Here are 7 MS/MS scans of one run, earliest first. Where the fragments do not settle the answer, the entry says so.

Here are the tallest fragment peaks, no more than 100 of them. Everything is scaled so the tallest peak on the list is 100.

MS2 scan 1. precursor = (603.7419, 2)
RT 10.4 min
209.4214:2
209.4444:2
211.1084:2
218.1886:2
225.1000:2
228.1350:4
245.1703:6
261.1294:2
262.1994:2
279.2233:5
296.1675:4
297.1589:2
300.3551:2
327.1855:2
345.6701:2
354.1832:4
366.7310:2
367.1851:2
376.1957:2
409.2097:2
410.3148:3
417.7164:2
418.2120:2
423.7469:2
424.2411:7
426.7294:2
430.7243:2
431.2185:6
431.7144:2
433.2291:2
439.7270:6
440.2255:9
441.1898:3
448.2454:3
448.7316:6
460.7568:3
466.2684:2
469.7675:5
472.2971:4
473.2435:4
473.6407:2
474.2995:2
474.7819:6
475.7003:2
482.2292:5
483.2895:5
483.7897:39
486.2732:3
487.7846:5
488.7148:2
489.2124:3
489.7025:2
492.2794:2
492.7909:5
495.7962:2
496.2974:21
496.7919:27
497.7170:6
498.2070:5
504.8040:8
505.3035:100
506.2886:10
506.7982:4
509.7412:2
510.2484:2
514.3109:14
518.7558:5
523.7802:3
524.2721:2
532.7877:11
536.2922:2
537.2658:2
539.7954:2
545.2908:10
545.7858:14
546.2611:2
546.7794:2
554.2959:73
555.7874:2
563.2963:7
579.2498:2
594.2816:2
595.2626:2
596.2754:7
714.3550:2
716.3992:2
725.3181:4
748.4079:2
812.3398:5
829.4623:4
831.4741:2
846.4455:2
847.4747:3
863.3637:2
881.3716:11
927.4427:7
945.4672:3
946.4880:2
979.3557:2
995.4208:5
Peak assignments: 296.1675 is y2 +DR[+6.0201] | 482.2292 is y4 +GE | 596.2754 is y5 +N | 725.3181 is y6 +E | 979.3557 is y8 +S[+79.9663]S | 228.1350 is b2 +LN | 579.2498 is y5-NH3 | 881.3716 is y8-H3PO4 | 441.1898 is y8-H3PO4++ | 995.4208 is y9-H3PO4 | 498.2070 is y9-H3PO4++ | 211.1084 is b2-NH3 | 297.1589 is b3-H3PO4
Ranking:
  LNS[+79.9663]SENGEDR[+6.0201] | 0.85
Molecular formula: C36[13C]6H70N15O24P
Intensity explained: 9%
Protein: Arginine/serine-rich coiled-coil protein 2 (RSRC2, Q7L4I2)
Protein's organism: Homo sapiens

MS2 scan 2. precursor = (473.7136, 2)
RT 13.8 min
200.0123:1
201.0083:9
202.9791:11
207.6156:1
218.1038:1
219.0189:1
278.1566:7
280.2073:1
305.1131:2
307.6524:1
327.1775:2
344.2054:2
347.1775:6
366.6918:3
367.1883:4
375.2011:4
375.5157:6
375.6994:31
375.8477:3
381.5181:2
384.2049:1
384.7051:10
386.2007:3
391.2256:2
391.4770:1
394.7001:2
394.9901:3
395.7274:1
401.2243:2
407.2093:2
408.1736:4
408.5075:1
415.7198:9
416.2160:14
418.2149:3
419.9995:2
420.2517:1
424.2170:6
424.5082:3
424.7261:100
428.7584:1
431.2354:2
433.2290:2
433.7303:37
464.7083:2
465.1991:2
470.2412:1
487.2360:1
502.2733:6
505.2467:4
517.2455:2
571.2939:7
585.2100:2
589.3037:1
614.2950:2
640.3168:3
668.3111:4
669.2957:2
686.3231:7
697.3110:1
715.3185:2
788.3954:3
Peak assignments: 344.2054 is y2 +YR[+6.0201] | 431.2354 is y3 +S | 502.2733 is y4 +A | 278.1566 is b2 +R[+6.0201]D | 327.1775 is y2-NH3 | 571.2939 is y5-H3PO4 | 686.3231 is y6-H3PO4 | 347.1775 is b3-H3PO4 | 418.2149 is b4-H3PO4 | 505.2467 is b5-H3PO4 | 585.2100 is b5-H2O | 668.3111 is b6-H3PO4 | 424.7261 is precursor-H3PO4++ | 464.7083 is precursor-H2O++ | 465.1991 is precursor-NH3++
Ranking:
  R[+6.0201]DS[+79.9663]ASYR[+6.0201] | 0.99
Molecular formula: C22[13C]12H56N13O16P
Intensity explained: 43%
Protein: Probable ATP-dependent RNA helicase DDX17 (DDX17, Q92841)
Protein's organism: Homo sapiens

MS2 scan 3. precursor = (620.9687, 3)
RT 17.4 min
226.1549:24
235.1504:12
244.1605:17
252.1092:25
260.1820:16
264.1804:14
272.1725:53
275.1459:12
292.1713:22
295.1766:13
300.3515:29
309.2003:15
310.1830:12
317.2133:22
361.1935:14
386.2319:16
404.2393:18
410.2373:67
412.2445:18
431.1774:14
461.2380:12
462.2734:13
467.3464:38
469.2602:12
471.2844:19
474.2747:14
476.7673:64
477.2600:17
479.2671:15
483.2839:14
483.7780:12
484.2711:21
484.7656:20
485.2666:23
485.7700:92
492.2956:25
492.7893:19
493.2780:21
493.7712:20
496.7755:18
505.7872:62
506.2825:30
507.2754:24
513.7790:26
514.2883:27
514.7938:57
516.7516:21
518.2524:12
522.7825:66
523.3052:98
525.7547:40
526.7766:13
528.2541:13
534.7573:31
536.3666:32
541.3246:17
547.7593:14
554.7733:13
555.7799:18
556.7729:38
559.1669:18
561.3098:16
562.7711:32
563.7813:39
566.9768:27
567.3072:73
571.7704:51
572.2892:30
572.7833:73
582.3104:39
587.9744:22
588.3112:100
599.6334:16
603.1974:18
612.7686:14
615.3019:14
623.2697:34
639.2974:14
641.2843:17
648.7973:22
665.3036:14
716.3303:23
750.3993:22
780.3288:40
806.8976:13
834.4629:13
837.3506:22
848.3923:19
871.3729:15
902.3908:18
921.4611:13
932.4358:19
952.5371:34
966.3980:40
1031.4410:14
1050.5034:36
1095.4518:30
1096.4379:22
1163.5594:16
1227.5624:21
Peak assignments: 467.3464 is y4 | 260.1820 is b2 +R[+6.0201]P | 665.3036 is b5 +M[+15.9949]EE | 780.3288 is b6 +D | 837.3506 is b7 +G | 966.3980 is b8 +E | 1095.4518 is b9 +E | 1227.5624 is b10 +K[+4.0251] | 536.3666 is y5-H3PO4 | 492.2956 is y9-H3PO4++ | 518.2524 is b4-H2O | 716.3303 is b6-CH4SO | 1031.4410 is b9-CH4SO | 1163.5594 is b10-CH4SO | 648.7973 is b11-H3PO4++ | 806.8976 is b14-H3PO4++ | 588.3112 is precursor-H3PO4+++ | 599.6334 is precursor-CH4SO+++ | 615.3019 is precursor-NH3+++
Ranking:
  R[+6.0201]PM[+15.9949]EEDGEEK[+4.0251]S[+79.9663]PSK[+4.0251]K[+4.0251] | 0.98
Molecular formula: C65[13C]6H108[2H]12N21O32PS
Intensity explained: 19%
Protein: Interleukin enhancer-binding factor 3 (ILF3, Q12906)
Protein's organism: Homo sapiens

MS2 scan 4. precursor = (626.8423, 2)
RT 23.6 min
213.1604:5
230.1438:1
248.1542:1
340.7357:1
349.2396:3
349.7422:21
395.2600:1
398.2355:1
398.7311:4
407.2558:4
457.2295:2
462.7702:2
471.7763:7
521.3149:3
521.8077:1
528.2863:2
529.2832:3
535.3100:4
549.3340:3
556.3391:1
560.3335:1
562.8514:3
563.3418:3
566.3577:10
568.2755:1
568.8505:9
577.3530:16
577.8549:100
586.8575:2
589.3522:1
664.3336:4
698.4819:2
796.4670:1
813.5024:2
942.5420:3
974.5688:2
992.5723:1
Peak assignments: 664.3336 is y5 | 398.7311 is y6++ +K[+4.0251] | 213.1604 is b2 +LV | 457.2295 is b4 +ED | 589.3522 is b5 +K[+4.0251] | 566.3577 is y5-H3PO4 | 698.4819 is y6-H3PO4 | 349.7422 is y6-H3PO4++ | 813.5024 is y7-H3PO4 | 407.2558 is y7-H3PO4++ | 942.5420 is y8-H3PO4 | 471.7763 is y8-H3PO4++ | 521.3149 is y9-H3PO4++ | 974.5688 is b9-H3PO4 | 577.8549 is precursor-H3PO4++ | 248.1542 is internal DK[+4.0251]
Ranking:
  LVEDK[+4.0251]PGS[+79.9663]R[+6.0201]R[+6.0201] | 0.99
Molecular formula: C36[13C]12H82[2H]4N17O19P
Intensity explained: 74%
Protein: Serine/arginine-rich splicing factor 4 (SRSF4, Q08170)
Protein's organism: Homo sapiens

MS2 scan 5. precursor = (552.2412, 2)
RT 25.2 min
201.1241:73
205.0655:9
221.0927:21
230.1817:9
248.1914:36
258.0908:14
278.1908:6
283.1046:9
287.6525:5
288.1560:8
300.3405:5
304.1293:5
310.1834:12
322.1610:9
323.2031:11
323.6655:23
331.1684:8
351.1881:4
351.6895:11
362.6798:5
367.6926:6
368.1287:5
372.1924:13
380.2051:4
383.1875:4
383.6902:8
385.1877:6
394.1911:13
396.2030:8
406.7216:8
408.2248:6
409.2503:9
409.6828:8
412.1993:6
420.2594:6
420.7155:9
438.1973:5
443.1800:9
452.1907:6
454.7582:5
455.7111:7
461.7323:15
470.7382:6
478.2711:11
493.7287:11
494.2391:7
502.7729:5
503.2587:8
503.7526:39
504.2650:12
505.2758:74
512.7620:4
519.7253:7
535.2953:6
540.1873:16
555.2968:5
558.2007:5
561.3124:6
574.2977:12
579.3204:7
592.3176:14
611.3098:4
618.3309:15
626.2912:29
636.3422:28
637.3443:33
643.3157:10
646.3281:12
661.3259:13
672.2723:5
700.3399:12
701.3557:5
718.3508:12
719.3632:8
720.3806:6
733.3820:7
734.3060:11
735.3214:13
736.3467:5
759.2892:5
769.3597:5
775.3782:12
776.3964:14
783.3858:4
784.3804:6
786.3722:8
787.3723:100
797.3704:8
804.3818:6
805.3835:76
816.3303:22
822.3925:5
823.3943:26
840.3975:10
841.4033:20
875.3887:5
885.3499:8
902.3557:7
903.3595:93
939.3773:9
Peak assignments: 248.1914 is y2 +PK[+4.0251] | 408.2248 is y3 +C[+57.0215] | 505.2758 is y4 +P | 672.2723 is y5 +S[+79.9663] | 816.3303 is y7 +GS | 903.3595 is y8 +S | 201.1241 is b2 +SL | 288.1560 is b3 +S | 230.1817 is y2-H2O | 574.2977 is y5-H3PO4 | 287.6525 is y5-H3PO4++ | 661.3259 is y6-H3PO4 | 331.1684 is y6-H3PO4++ | 718.3508 is y7-H3PO4 | 805.3835 is y8-H3PO4 | 885.3499 is y8-H2O | 443.1800 is y8-H2O++ | 503.2587 is precursor-H3PO4++
Ranking:
  SLSGSS[+79.9663]PC[+57.0215]PK[+4.0251] | 0.98
Molecular formula: C41H67[2H]4N12O19PS
Intensity explained: 35%
Protein: Serine/arginine repetitive matrix protein 2 (SRRM2, Q9UQ35)
Protein's organism: Homo sapiens

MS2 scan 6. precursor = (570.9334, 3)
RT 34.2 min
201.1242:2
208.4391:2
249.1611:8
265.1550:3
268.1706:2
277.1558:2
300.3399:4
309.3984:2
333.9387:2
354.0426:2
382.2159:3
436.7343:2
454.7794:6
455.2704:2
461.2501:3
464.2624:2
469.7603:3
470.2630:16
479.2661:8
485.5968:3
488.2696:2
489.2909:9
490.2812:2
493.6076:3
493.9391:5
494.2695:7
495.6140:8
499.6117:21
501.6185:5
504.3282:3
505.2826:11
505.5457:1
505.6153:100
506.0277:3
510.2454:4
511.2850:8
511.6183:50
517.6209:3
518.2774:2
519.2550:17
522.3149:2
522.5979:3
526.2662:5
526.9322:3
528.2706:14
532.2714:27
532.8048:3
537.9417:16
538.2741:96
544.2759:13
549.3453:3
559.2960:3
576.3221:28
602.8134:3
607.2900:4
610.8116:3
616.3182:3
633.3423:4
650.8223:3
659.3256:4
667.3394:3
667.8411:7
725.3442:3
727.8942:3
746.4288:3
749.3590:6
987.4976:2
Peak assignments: 268.1706 is y2 +SR[+6.0201] | 382.2159 is y3 +N | 576.3221 is b5 | 633.3423 is b6 +G | 746.4288 is b7 +L | 454.7794 is b8++ +R[+6.0201] | 538.2741 is b9++ +S[+79.9663] | 519.2550 is y9-H3PO4++ | 559.2960 is b5-NH3 | 616.3182 is b6-NH3 | 489.2909 is b9-H3PO4++ | 532.8048 is b10-H3PO4++
Ranking:
  R[+6.0201]GLQDGLR[+6.0201]S[+79.9663]SS[+79.9663]NSR[+6.0201] | 0.65
  R[+6.0201]GLQDGLR[+6.0201]SS[+79.9663]S[+79.9663]NSR[+6.0201] | 0.15
  R[+6.0201]GLQDGLR[+6.0201]S[+79.9663]S[+79.9663]SNSR[+6.0201] | 0.15
Same sequence; the site is what is uncertain.
Protein: Guanine nucleotide-binding protein-like 1 (GNL1, P36915)
Protein's organism: Homo sapiens

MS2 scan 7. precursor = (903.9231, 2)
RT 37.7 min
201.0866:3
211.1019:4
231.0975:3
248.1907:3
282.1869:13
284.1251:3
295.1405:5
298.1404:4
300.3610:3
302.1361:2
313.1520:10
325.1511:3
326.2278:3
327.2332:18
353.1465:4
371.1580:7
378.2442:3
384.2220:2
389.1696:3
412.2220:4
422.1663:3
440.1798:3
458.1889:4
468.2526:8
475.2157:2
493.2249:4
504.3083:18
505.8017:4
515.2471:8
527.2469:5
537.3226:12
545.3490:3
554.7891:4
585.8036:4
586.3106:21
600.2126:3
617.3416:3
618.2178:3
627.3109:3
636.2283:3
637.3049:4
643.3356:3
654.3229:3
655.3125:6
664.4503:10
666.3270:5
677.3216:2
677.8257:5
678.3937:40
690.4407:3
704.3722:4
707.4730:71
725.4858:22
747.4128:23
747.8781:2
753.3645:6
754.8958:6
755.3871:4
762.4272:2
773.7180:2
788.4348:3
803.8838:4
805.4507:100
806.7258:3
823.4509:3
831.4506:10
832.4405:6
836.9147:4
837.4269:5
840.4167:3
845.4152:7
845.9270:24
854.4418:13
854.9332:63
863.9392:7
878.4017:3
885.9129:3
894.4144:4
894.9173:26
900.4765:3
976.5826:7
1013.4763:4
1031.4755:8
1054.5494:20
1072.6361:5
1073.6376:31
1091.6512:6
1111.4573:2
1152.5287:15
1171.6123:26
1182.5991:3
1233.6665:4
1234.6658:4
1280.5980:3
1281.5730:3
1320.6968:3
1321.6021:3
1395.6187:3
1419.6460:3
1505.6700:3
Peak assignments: 282.1869 is y2 +TR[+6.0201] | 468.2526 is y4 +GE | 678.3937 is y6 +PL | 1171.6123 is y10 | 586.3106 is y10++ | 666.3270 is y11++ +C[+57.0215] | 753.3645 is y13++ +SS | 803.8838 is y14++ +T | 201.0866 is b2 +EA | 302.1361 is b3 +T | 389.1696 is b4 +S | 636.2283 is b6 +SC[+57.0215] | 747.4128 is y7-H3PO4 | 976.5826 is y9-H3PO4 | 1073.6376 is y10-H3PO4 | 537.3226 is y10-H3PO4++ | 1233.6665 is y11-H3PO4 | 617.3416 is y11-H3PO4++ | 1320.6968 is y12-H3PO4 | 704.3722 is y13-H3PO4++ | 754.8958 is y14-H3PO4++ | 284.1251 is b3-H2O | 371.1580 is b4-H2O | 458.1889 is b5-H2O | 618.2178 is b6-H2O | 1031.4755 is b10-H3PO4 | 1111.4573 is b10-H2O | 1321.6021 is b12-H2O | 854.9332 is precursor-H3PO4++ | 894.9173 is precursor-H2O++ | 327.2332 is internal PPK[+4.0251] | 1234.6658 is y11-H3PO4 13C
Ranking:
  EATSSC[+57.0215]PPK[+4.0251]S[+79.9663]PLGETR[+6.0201] | 0.99
Molecular formula: C64[13C]6H114[2H]4N21O30PS
Intensity explained: 41%
Protein: Hematopoietic SH2 domain-containing protein (HSH2D, Q96JZ2)
Protein's organism: Homo sapiens

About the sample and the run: The sample material stems from Homo sapiens. Sample details: strain: Jurkat (CD22BBz CAR clone) co-incubated with NALM6; material: cells; time: 15 min co-incubation; extract: phosphopeptides (TiO2 and Fe-NTA enrichment); fraction: high pH fraction 11. Protease: trypsin. Fragmentation: HCD; instrument: Q Exactive HF-X.